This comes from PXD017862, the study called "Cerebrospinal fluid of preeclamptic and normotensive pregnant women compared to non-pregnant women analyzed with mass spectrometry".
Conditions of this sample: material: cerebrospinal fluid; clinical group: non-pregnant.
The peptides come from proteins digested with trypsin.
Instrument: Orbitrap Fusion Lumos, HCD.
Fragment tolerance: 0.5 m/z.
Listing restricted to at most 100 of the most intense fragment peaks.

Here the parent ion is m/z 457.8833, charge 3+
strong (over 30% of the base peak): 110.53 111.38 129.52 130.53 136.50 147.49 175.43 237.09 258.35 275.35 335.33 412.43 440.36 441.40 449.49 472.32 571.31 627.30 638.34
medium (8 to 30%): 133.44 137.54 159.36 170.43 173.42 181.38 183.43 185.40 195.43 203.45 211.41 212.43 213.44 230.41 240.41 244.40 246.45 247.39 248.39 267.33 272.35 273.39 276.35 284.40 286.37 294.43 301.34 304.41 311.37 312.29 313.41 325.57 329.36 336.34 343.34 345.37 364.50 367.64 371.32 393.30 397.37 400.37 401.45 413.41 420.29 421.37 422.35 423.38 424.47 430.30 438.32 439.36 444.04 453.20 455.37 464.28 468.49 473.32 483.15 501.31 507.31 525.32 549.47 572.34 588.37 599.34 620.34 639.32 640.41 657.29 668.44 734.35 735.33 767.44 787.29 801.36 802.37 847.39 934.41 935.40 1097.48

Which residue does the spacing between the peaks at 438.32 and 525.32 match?
The match is serine (S): gap 87.00, residue mass 87.03.

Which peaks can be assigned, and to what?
[(175.43, "y1"), (335.33, "y3"), (472.32, "y4"), (571.31, "y5"), (286.37, "y5(2+)"), (734.35, "y6"), (367.64, "y6(2+)"), (847.39, "y7"), (934.41, "y8"), (1097.48, "y9"), (549.47, "y9(2+)"), (412.43, "y10(3+)"), (275.35, "b2"), (438.32, "b3"), (525.32, "b4"), (638.34, "b5"), (801.36, "b6"), (599.34, "b10(2+)"), (420.29, "b3-H2O"), (507.31, "b4-H2O"), (473.32, "y4+i"), (572.34, "y5+i"), (639.32, "b5+i"), (735.33, "y6+i"), (935.40, "y8+i")]

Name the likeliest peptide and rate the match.
HHYSLYVHGCR
ID confidence: very strong, 99%
Runners-up: none in contention

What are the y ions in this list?
y1, y3, y4, y5, y6, y7, y8, y9 and y10.

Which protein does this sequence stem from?
Calsyntenin-1 (CLSTN1, O94985), residues 416 to 426.

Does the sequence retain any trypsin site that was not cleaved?
Zero.